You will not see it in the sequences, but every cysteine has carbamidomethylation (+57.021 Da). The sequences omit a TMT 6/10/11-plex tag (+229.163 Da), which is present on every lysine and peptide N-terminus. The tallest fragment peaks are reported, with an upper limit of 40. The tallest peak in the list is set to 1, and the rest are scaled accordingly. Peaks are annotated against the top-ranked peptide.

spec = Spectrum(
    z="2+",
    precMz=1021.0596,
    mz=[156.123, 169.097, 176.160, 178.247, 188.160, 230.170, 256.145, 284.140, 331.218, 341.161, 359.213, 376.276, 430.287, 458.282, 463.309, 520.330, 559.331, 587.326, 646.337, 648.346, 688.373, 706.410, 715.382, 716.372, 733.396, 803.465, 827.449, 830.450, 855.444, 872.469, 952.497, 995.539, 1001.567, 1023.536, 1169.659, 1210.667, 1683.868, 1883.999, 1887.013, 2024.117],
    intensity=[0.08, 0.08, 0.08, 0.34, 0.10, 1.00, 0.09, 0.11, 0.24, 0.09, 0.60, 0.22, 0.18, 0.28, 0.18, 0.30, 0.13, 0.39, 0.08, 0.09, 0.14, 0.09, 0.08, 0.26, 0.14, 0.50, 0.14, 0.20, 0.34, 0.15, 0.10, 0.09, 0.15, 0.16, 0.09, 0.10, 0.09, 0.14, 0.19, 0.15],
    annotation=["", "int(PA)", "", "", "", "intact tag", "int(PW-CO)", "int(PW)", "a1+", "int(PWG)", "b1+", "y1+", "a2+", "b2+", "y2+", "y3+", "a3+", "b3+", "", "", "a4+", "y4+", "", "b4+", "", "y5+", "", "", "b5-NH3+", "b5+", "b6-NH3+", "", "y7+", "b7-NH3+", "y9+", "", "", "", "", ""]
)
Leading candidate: EVEERPAPTPWGSK 0.99
Modifications: only the fixed ones
Elemental formula: C86[13C]8H147N21[15N]2O27
Calculated mass: 2040.1046 Da
Mass error: +0.0 ppm
Matched intensity: 74%
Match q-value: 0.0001
Protein: Actin-related protein 2/3 complex subunit 1B (ARPC1B, O15143)
Position in protein: 175-188
Species: Homo sapiens
Neutral mass: 2040.105 Da

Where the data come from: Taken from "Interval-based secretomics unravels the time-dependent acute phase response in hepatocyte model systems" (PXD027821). Source organism: Homo sapiens. The sample: material: secretome (cell culture supernatant). Proteolytic enzyme: trypsin. Run on Q Exactive.